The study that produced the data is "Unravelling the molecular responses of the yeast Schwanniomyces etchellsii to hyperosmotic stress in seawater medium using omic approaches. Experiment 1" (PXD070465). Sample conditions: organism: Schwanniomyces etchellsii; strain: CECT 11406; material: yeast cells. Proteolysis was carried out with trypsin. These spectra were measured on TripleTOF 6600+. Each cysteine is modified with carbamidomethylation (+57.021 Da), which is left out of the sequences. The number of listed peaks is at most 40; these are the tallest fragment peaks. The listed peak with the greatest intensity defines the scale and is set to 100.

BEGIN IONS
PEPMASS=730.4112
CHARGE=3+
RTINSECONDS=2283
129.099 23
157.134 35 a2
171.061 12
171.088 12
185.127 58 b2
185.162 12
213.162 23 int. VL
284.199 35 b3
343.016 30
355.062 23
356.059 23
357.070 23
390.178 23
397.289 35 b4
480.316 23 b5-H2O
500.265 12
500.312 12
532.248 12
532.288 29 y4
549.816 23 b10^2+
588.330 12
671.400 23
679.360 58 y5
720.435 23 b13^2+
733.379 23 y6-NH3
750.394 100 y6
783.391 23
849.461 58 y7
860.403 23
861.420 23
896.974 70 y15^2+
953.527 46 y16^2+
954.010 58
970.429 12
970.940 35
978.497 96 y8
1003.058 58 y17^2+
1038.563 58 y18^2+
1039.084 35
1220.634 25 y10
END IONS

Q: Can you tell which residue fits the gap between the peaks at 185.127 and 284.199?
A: With a residue mass of 99.068, valine (V) matches the gap of 99.072.

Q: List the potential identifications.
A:
- IAVLTTELKEIEVAFQQTR	0.99